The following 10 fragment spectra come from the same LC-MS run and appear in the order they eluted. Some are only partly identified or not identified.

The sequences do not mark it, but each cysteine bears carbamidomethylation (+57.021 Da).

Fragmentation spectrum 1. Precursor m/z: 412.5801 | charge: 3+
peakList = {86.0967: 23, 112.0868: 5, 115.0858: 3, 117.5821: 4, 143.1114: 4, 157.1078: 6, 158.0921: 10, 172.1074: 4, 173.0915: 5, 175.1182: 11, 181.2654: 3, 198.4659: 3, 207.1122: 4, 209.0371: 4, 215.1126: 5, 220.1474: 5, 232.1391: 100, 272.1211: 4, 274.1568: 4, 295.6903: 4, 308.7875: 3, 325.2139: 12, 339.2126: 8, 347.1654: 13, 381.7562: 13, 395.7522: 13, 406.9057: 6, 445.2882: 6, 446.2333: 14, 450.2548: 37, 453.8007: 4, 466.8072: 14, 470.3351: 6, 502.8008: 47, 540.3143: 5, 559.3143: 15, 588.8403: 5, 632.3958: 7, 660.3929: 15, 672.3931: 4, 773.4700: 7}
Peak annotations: y1 +R (175.12); y2 +G (232.14); y3 +D (347.17); y4 +V (446.23); y5 +L (559.31); y6 +L (672.39); y10^2+ (540.31); b2^2+ +RR (157.11); b6^2+ (339.21); b7^2+ +L (395.75); b8^2+ +V (445.29); b9^2+ +D (502.80); y1-NH3 (158.09); y2-NH3 (215.11); b4-NH3 (450.25); b5-NH3^2+ (274.16); b6-NH3 (660.39); b7-NH3 (773.47); prec-NH3^3+ (406.91); int VDG (272.12); Imm-L/I (86.10); Imm-R-NH3 (112.09)
Possible identities:
  RRPGPLLVDGR (firm, 99%)
Mods: none
Monoisotopic mass: 1234.7258 Da
Intensity explained: 77%
From protein: Uncharacterized protein (NITMOv2_4040, A0A0K2GHV4)
Protein positions: 60-70
Precursor neutral mass: 1234.718 Da

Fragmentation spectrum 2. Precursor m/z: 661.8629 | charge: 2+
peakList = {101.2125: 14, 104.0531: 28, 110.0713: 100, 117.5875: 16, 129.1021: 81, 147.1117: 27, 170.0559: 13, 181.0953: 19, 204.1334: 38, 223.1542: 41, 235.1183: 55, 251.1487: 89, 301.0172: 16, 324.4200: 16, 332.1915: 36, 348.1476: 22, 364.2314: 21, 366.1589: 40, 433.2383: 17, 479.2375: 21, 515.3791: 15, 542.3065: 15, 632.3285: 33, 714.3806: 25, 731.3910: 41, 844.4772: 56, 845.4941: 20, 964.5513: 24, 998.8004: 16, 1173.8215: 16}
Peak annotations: y1 +K (147.11); y2 +G (204.13); y4 +GA (332.19); y5 +T (433.24); y8 +AGA (632.33); y9 +V (731.39); y10 +L (844.48); b3 +MPH (366.16); b4 +L (479.24); y1-H2O (129.10); y9-NH3 (714.38); b3-H2O (348.15); int HL-CO (223.15); int PH (235.12); int HL (251.15); int HLL (364.23); Imm-M (104.05); Imm-H (110.07)
Possible identities:
  MPHLLVAGATGAGK (firm, 99%)
Mods: none
Monoisotopic mass: 1321.7176 Da
Intensity explained: 79%
From protein: DNA translocase FtsK 2 (ftsK, A0A0K2G7I9)
Protein positions: 441-454
Precursor neutral mass: 1321.711 Da

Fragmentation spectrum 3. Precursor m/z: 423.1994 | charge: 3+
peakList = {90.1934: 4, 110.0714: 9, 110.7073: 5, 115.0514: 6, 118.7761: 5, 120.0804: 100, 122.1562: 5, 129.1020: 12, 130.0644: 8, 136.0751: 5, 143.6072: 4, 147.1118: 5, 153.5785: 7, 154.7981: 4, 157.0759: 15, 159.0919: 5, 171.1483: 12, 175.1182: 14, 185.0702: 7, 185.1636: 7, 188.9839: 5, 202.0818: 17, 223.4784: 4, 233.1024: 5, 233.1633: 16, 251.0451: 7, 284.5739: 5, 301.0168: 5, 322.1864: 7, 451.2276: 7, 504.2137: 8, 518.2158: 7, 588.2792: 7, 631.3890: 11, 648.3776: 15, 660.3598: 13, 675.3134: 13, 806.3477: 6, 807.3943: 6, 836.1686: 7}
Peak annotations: y1 +R (175.12); y2 +F (322.19); y3 +E (451.23); y4 +H (588.28); y5 +S (675.31); y6 +M (806.35); y8^2+ +SN (504.21); a2 (233.16); int SN (202.08); Imm-H (110.07); Imm-F (120.08)
Possible identities:
  FLSNMSHEFR (firm, 99%)
Mods: none
Monoisotopic mass: 1266.5815 Da
Intensity explained: 50%
From protein: histidine kinase (NITMOv2_2683, A0A0K2GDR0)
Protein positions: 227-236
Precursor neutral mass: 1266.576 Da

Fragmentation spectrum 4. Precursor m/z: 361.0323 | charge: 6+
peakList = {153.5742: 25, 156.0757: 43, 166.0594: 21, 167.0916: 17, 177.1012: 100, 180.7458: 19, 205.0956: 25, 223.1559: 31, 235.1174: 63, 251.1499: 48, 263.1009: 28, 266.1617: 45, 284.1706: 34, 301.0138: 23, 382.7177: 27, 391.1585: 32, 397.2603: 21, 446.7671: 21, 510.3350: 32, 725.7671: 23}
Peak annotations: y2 +HK (284.17); y3 +I (397.26); y4 +L (510.34); b4 (391.16); y2-H2O (266.16)
Possible identities:
  AGFDPTAPHLHLGHTVLIHK (tentative, 60%)
Precursor neutral mass: 2160.150 Da

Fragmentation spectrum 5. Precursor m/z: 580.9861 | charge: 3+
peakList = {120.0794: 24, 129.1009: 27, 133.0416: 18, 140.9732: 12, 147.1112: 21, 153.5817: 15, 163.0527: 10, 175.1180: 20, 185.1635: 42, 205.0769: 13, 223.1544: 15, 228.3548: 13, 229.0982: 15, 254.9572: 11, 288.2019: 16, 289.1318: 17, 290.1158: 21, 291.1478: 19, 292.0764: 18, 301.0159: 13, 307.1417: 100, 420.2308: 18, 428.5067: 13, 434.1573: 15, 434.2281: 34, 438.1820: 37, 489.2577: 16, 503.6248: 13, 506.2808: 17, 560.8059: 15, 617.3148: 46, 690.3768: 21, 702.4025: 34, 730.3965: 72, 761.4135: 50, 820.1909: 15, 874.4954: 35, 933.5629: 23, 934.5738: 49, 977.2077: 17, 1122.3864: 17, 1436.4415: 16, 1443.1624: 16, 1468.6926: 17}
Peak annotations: y2 +RI (288.20); y6 (690.38); y7 +A (761.41); y8 +L (874.50); y9^2+ +H (506.28); b4 (489.26); b5 +Q (617.31); b6 +L (730.40); b7^2+ +H (434.23); b10-H2O^2+ (560.81); a6 (702.40); Imm-F (120.08)
Possible identities:
  RGQFQLHLASLSDRI (firm, 99%)
Mods: none
Monoisotopic mass: 1739.9431 Da
Intensity explained: 36%
From protein: Putative Nudix hydrolase, MutT family (NITMOv2_2319, A0A0K2GCZ2)
Protein positions: 164-178
Precursor neutral mass: 1739.936 Da

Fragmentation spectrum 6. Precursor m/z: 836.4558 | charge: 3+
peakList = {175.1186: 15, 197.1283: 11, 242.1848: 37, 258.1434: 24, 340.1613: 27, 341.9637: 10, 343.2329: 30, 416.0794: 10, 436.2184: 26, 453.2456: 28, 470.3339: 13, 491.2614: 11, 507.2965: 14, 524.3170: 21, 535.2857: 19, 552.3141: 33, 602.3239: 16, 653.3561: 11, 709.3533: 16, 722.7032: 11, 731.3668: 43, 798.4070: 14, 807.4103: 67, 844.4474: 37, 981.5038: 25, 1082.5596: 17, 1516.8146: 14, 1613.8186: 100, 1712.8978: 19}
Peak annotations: y1 +R (175.12); y6 (602.32); y7 +E (731.37); y8 +I (844.45); y9 +H (981.50); y9^2+ (491.26); y10 +T (1082.56); y13^2+ +STF (709.35); y15 +PV (1613.82); y15^2+ (807.41); y16 +V (1712.90); b2 +IK (242.18); b3 +T (343.23); y15-H2O^2+ (798.41); int VP (197.13); int PGGQ (340.16); int PGGQL (453.25); int PGGQLV (552.31)
Possible identities:
  IKTPGGQLVPVSTFTHIETGTAPR (good, 90%)
Mods: none
Monoisotopic mass: 2506.3544 Da
Intensity explained: 76%
From protein: Multidrug efflux system protein (NITMOv2_0022, A0A0K2G680)
Protein positions: 763-786
Precursor neutral mass: 2506.346 Da

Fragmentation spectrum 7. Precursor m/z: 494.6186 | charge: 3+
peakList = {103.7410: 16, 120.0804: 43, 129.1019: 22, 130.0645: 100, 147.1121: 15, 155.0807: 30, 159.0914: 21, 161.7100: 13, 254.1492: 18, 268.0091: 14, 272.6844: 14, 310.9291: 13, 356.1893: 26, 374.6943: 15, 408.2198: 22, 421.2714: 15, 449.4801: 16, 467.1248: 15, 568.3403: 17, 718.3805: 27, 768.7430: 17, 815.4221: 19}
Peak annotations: y1 +K (147.11); y7 (718.38); y8^2+ +P (408.22); b6 (568.34); y1-H2O (129.10); int VPG (254.15); Imm-W (159.09)
Possible identities:
  LGVQAVVPGVAGTWK (good, 90%)
Mods: none
Monoisotopic mass: 1480.8402 Da
Intensity explained: 28%
From protein: histidine kinase (NITMOv2_2703, A0A0K2GE31)
Protein positions: 927-941
Precursor neutral mass: 1480.834 Da

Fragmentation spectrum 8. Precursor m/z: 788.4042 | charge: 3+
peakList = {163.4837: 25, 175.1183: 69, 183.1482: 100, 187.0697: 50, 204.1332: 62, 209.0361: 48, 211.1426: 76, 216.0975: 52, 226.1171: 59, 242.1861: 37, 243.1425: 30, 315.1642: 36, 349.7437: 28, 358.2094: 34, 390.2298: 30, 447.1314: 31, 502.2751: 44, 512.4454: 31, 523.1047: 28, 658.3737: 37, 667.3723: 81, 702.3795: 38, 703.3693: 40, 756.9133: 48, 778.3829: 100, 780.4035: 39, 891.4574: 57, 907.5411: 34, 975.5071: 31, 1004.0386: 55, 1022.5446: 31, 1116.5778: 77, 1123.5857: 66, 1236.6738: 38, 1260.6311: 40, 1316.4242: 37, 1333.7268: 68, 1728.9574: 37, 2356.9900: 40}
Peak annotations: y1 +R (175.12); y4 +AQQ (502.28); y6 +FE (778.38); y9 +PQI (1116.58); y11 +GS (1260.63); b2 +NT (216.10); b3 +V (315.16)
Possible identities:
  NTVLIM(ox)TSNIGSPQIFEAQQR (good, 90%)
Mods: oxidation on M6
Monoisotopic mass: 2362.1951 Da
Intensity explained: 22%
From protein: Chaperone protein ClpB (clpB, A0A0K2GCG7)
Protein positions: 714-734
Precursor neutral mass: 2362.191 Da

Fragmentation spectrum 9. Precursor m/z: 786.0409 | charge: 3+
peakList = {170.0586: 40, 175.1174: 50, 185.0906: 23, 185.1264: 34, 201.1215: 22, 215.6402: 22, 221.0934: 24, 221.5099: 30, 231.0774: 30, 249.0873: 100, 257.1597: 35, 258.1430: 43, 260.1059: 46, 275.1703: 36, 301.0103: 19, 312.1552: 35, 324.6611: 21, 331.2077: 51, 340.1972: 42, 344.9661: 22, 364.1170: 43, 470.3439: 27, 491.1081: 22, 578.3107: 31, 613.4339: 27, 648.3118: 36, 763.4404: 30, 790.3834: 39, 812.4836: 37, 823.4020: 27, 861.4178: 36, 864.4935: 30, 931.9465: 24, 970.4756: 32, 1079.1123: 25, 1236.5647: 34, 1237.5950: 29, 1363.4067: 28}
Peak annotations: y2 +QK (275.17); y6 (823.40); y7 +F (970.48); y9 +HE (1236.56); b2 +M(ox)T (249.09); b3 +D (364.12); y2-H2O (257.16); y2-NH3 (258.14); y15-NH3^2+ (931.95); b2-CH4SO (185.09); b2-H2O (231.08); b8-H2O (861.42); a2 (221.09)
Possible identities:
  M(ox)TDLSTLTQLHEFAQYWQK (good, 90%)
Mods: oxidation on M1
Monoisotopic mass: 2355.1205 Da
Intensity explained: 38%
From protein: Peptide deformylase (def, A0A0K2GCZ5)
Protein positions: 152-170
Precursor neutral mass: 2355.101 Da

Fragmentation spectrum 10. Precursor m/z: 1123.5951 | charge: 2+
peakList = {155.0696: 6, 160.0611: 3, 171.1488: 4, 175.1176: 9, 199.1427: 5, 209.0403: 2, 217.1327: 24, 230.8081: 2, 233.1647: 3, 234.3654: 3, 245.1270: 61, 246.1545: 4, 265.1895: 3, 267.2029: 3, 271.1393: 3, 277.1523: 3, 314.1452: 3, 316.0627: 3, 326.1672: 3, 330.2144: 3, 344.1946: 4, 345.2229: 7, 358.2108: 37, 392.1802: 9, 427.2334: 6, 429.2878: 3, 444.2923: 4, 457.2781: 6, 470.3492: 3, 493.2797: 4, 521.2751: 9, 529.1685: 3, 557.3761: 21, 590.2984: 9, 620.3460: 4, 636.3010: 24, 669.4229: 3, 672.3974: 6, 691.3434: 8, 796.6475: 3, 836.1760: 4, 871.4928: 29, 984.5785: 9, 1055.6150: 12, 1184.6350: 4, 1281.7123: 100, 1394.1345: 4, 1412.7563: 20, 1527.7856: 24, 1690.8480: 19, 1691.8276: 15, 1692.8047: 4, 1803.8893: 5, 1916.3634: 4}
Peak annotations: y1 +R (175.12); y2 +A (246.15); y3 +V (345.22); y4 +V (444.29); y5 +L (557.38); y6 +D (672.40); y9 +GAA (871.49); y10 +I (984.58); y11 +A (1055.62); y13 +PE (1281.71); y14 +M (1412.76); y15 +D (1527.79); y16 +Y (1690.85); b2 +VV (199.14); a2 (171.15); int PF-CO (217.13); int PF (245.13); int LY (277.15); int VPF (344.19); int PFL (358.21); int LYD (392.18); int VPFL (457.28); int PFLY (521.28); int PFLYD (636.30)
Possible identities:
  VVPFLYDMPEAIGAADLVVAR (firm, 99%)
Mods: none
Monoisotopic mass: 2245.1817 Da
Intensity explained: 78%
From protein: UDP-N-acetylglucosamine--N-acetylmuramyl-(pentapeptide) pyrophosphoryl-undecaprenol N-acetylglucosamine transferase (murG, A0A0K2G7X5)
Protein positions: 244-264
Precursor neutral mass: 2245.176 Da

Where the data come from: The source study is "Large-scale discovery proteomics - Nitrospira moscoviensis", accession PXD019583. Species of origin: Nitrospira moscoviensis. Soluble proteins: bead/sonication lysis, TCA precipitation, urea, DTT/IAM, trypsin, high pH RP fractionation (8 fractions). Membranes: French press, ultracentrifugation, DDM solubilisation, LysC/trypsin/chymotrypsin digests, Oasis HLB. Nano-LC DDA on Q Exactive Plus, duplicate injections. Digest: trypsin.